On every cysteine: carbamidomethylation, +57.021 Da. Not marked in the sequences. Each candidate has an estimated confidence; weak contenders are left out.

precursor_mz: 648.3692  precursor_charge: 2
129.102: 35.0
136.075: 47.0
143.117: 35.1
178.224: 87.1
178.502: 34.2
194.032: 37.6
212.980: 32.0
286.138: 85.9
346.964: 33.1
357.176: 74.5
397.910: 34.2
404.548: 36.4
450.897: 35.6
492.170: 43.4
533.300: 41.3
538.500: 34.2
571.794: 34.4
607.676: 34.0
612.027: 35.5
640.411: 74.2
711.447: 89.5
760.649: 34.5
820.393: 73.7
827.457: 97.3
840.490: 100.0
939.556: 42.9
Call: VADAVEAGPVVIR
Match probability: 0.90
Lower-ranked matches: none
Modifications: none
Monoisotopic mass: 1294.7245 Da
Precursor mass error: -0.5 ppm
Matched intensity: 37%
Bonds covered: 5 of 12
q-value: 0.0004
Stretches of unproven order: V1-D3, G8-R13
Matched peaks: 143.12 [a2] | 286.14 [b3] | 357.18 [b4] | 640.41 [y6] | 711.45 [y7] | 840.49 [y8] | 939.56 [y9]

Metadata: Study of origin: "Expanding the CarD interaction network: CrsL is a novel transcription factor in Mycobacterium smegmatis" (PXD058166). The specimen is from Mycolicibacterium smegmatis. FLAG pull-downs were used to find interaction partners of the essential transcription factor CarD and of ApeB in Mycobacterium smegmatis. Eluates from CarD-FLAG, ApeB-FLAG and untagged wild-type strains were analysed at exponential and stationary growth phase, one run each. Anti-FLAG M2 resin immunoprecipitation from lysates, elution with 3x FLAG peptide, tryptic digestion; nanoLC on Acclaim PepMap100 50 cm column coupled to Orbitrap Fusion Lumos, label-free. Experimental condition: material: cells; genotype: wild type (untagged); time: stationary phase (24 h); medium: Middlebrook 7H9 with 0.2% glycerol and 0.05% Tween 80; extract: anti-FLAG immunoprecipitation eluate. Proteins were subjected to digestion with trypsin. Instrument and fragmentation method: Orbitrap Fusion Lumos, HCD.